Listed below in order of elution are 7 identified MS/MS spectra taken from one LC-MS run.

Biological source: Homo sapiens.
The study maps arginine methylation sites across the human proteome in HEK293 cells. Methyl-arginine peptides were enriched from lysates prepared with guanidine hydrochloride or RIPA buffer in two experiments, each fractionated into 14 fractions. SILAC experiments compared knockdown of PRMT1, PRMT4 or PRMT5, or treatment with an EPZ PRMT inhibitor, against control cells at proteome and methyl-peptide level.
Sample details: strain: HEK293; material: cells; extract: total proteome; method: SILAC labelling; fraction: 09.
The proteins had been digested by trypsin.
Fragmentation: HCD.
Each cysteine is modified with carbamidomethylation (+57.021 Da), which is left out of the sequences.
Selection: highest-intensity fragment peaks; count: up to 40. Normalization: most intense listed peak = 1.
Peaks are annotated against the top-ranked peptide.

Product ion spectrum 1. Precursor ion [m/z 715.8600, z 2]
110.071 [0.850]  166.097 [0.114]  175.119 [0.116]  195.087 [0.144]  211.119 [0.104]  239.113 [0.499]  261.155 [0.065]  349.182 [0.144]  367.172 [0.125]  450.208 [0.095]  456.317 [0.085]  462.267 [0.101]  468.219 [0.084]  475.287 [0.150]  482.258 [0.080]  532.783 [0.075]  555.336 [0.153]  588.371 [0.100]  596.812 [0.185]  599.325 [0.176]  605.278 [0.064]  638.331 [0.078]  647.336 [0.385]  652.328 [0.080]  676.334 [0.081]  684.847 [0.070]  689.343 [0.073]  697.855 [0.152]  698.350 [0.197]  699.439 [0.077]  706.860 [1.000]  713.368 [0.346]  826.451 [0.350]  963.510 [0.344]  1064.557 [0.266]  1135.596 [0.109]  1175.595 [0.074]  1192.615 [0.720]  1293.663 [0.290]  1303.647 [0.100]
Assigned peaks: y1+ = 175.119, y3+ = 349.182, y4+ = 462.267, y5+ = 599.325, y6+ = 713.368, y7+ = 826.451, y8+ = 963.510, y8++ = 482.258, y9+ = 1064.557, y9++ = 532.783, y10+ = 1135.596, y11+ = 1192.615, y11++ = 596.812, y12+ = 1293.663, y12++ = 647.336, b2+ = 239.113, b4+ = 367.172, b5+ = 468.219, b6+ = 605.278, y11-NH3+ = 1175.595, y12-H2O++ = 638.331, b5-H2O+ = 450.208, a2+ = 211.119, precursor-H2O++ = 706.860, imm H = 110.071
ID: HTGATHLNHLSSR
Confidence in the match: 0.90
Not ruled out: none
Chemical formula: C59H95N23O19
Intensity explained: 80%
Protein: Kinesin-like protein KIF7 (KIF7, Q2M1P5)
Location: 204-216
Order taken from the database: none

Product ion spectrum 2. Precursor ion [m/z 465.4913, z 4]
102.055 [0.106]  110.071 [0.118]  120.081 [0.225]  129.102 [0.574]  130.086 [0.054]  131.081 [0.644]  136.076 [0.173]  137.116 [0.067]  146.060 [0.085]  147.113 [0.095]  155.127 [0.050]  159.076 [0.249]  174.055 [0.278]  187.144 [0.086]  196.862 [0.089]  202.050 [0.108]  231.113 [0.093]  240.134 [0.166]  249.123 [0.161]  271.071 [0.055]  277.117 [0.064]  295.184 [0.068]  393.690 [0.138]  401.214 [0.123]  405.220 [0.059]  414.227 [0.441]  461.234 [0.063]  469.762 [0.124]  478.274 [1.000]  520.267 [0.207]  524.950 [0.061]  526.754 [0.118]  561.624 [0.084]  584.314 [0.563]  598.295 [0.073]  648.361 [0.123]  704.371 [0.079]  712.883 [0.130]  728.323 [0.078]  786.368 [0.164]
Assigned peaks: y1+ = 147.113, y8++ = 478.274, y10++ = 584.314, y11++ = 648.361, y12++ = 712.883, b2+ = 159.076, y1-H2O+ = 129.102, y1-NH3+ = 130.086, y8-NH3++ = 469.762, y12-NH3++ = 704.371, a2+ = 131.081, precursor-NH3++++ = 461.234, internal EF-CO = 249.123, internal EF = 277.117, imm E = 102.055, imm F = 120.081
ID: SAEFEKPDPTRNPSRK
Confidence in the match: 0.90
Not ruled out: none
Chemical formula: C79H127N25O27
Intensity explained: 59%
Protein: Zinc finger CCHC domain-containing protein 17 (ZCCHC17, Q9NP64)
Location: 170-185
Order taken from the database: S1-A2, E3-F4, P7-D8, P9-R15

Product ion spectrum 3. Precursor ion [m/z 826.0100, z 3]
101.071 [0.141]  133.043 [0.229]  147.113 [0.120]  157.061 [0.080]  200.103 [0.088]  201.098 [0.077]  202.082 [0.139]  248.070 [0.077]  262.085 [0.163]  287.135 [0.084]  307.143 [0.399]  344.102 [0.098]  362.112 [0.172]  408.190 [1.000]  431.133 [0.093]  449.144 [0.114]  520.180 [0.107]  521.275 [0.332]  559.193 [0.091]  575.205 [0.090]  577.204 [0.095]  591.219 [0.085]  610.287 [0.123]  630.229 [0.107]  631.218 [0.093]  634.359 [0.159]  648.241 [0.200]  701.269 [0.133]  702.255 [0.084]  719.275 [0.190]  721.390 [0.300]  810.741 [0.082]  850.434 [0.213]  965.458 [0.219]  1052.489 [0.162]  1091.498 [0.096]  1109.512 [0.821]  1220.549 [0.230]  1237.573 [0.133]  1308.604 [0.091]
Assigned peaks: y1+ = 147.113, y2+ = 307.143, y3+ = 408.190, y4+ = 521.275, y5+ = 634.359, y6+ = 721.390, y7+ = 850.434, y8+ = 965.458, y9+ = 1052.489, y10+ = 1109.512, y11+ = 1237.573, y12+ = 1308.604, b3+ = 202.082, b4+ = 362.112, b5+ = 449.144, b6+ = 577.204, b7+ = 648.241, b8+ = 719.275, y10-H2O+ = 1091.498, y11-NH3+ = 1220.549, y11-H2O++ = 610.287, b4-H2O+ = 344.102, b5-H2O+ = 431.133, b6-H2O+ = 559.193, b7-H2O+ = 630.229, b7-NH3+ = 631.218, b8-H2O+ = 701.269, b8-NH3+ = 702.255, internal QA = 200.103, internal SC = 248.070, internal TC = 262.085, internal SQA = 287.135, imm Q = 101.071, imm C(cam) = 133.043
ID: GGSCSQAACSNSAQGSDESLITCK as its M+1 isotope
Confidence in the match: 0.90
Not ruled out: none
Chemical formula: C93H155N31O42S3
Intensity explained: 93%
Protein: HLA class I histocompatibility antigen, C alpha chain (HLA-C, P10321)
Location: 342-365
Order taken from the database: G1-S3, C9-S12

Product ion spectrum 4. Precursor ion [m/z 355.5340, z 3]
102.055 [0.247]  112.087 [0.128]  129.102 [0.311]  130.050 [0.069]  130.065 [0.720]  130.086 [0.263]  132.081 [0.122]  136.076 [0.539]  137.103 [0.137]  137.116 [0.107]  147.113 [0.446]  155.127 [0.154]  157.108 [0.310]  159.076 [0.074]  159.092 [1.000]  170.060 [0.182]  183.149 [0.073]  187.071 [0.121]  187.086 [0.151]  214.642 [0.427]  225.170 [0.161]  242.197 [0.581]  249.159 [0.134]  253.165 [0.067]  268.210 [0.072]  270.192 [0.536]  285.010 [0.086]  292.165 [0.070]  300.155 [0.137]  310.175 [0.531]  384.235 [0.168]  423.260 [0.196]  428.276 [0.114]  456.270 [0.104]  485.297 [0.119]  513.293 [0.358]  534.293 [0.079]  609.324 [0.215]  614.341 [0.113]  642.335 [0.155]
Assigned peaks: y1+ = 147.113, y2+ = 310.175, y3+ = 423.260, y5+ = 609.324, b2+ = 270.192, b3+ = 456.270, b4+ = 513.293, b5+ = 642.335, y1-H2O+ = 129.102, y1-NH3+ = 130.086, y2-H2O+ = 292.165, y4-H2O+ = 534.293, b2-NH3+ = 253.165, a2+ = 242.197, a3+ = 428.276, a4+ = 485.297, a5+ = 614.341, internal GE-CO = 159.076, internal GE = 187.071, internal GEL = 300.155, imm E = 102.055, imm R-NH3 = 112.087, imm Y = 136.076, imm W = 159.092
ID: RIWGELYK
Confidence in the match: 0.99
Not ruled out: none
Chemical formula: C51H77N13O12
Intensity explained: 68%
Protein: Nucleolar GTP-binding protein 2 (GNL2, Q13823)
Location: 205-212
Order taken from the database: R1-I2

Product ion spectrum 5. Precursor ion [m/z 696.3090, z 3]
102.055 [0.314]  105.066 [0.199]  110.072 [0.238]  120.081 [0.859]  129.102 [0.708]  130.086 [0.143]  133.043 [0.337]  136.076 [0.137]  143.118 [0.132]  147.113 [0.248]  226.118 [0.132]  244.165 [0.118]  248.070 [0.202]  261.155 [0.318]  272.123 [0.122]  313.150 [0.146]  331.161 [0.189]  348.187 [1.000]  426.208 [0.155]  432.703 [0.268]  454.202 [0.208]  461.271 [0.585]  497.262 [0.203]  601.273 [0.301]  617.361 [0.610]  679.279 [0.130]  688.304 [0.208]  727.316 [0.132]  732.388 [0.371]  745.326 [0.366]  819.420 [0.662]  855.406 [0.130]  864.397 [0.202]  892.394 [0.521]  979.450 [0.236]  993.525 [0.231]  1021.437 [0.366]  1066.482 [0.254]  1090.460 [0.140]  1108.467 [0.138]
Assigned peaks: y1+ = 147.113, y2+ = 261.155, y3+ = 348.187, y4+ = 461.271, y6+ = 617.361, y7+ = 732.388, y8+ = 819.420, y9+ = 979.450, y10+ = 1066.482, b5+ = 454.202, b6+ = 601.273, b7+ = 688.304, b8+ = 745.326, b9+ = 892.394, b10+ = 1021.437, b11+ = 1108.467, y1-H2O+ = 129.102, y1-NH3+ = 130.086, y3-NH3+ = 331.161, b8-H2O+ = 727.316, b11-H2O+ = 1090.460, a5+ = 426.208, a9+ = 864.397, internal SC = 248.070, internal N[Deamidated]GV = 272.123, imm E = 102.055, imm H = 110.072, imm F = 120.081, imm C(cam) = 133.043
ID: GSTAHFSGFESCSN[Deamidated]GVISNK
Confidence in the match: 0.99
Not ruled out: none
Chemical formula: C87H131N25O33S
Intensity explained: 85%
Protein: Ran-binding protein 9 (RANBP9, Q96S59)
Location: 502-521
Order taken from the database: G1-H5, G15-V16

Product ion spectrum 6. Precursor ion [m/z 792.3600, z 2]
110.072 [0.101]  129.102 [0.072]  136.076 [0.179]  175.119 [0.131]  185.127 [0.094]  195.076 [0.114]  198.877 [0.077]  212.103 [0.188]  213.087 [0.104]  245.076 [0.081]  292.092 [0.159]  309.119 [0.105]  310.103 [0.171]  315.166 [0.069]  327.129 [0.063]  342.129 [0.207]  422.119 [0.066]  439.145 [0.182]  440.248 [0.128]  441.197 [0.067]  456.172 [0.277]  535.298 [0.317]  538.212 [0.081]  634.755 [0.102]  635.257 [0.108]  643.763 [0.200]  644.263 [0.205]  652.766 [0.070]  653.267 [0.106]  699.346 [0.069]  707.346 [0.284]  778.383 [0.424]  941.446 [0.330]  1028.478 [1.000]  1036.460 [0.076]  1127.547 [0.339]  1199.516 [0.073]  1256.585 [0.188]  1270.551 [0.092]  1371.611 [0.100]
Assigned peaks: y1+ = 175.119, y4+ = 535.298, y6+ = 707.346, y7+ = 778.383, y8+ = 941.446, y9+ = 1028.478, y10+ = 1127.547, y11+ = 1256.585, y12+ = 1371.611, b2+ = 212.103, b3+ = 327.129, b4+ = 456.172, b2-NH3+ = 195.076, b3-H2O+ = 309.119, b3-NH3+ = 310.103, b4-NH3+ = 439.145, b5-NH3+ = 538.212, internal PD = 213.087, internal DE = 245.076, internal PDE = 342.129, internal PDEV = 441.197, imm Y = 136.076
ID: NPDEVSYAGDNFVR as its M+1 isotope
Confidence in the match: 0.90
Not ruled out: none
Chemical formula: C68H99N19O25
Intensity explained: 73%
Protein: Pre-mRNA-splicing factor SLU7 (SLU7, O95391)
Location: 303-316
Order taken from the database: N1-P2, G9-D10, N11-V13

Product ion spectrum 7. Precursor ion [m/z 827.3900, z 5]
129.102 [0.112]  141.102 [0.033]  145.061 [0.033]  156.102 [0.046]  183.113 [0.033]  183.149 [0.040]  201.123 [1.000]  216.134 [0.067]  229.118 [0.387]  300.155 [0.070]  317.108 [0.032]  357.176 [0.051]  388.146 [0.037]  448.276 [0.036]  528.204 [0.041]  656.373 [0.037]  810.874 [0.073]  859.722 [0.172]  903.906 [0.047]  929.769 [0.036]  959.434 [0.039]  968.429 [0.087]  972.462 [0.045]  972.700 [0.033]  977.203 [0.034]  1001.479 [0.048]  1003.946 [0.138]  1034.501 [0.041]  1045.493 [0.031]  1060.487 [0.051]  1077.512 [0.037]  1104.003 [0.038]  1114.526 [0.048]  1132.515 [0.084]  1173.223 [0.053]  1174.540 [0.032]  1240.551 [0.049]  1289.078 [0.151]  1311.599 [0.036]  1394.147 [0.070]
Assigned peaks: y4+ = 448.276, y6+ = 656.373, y9+ = 1045.493, y10+ = 1174.540, y11+ = 1311.599, y14++ = 810.874, y16++ = 903.906, y17++ = 968.429, y18++ = 1003.946, y19++ = 1060.487, y20++ = 1104.003, y21++ = 1132.515, y23++ = 1240.551, y24++ = 1289.078, y24+++ = 859.722, y26++ = 1394.147, y26+++ = 929.769, y27+++ = 972.462, y28+++ = 1001.479, y29+++ = 1034.501, y30+++ = 1077.512, b2+ = 229.118, b3+ = 300.155, b4+ = 357.176, y1-H2O+ = 129.102, a2+ = 201.123, internal GS = 145.061, internal SK = 216.134, internal GSGD = 317.108
ID: DIAGSGDGTQEVSKPLPSEGSLAEADHTAHEEMEAHTTVK as its M+1 isotope
Confidence in the match: 0.90
Not ruled out: none
Chemical formula: C171H271N49O68S
Intensity explained: 88%
Protein: SAFB-like transcription modulator (SLTM, Q9NWH9)
Location: 197-236
Order taken from the database: D1-I2, S5-Q10, P15-L16, S18-E19, A25-D26, H27-A29, E32-E34, A35-H36, T37-K40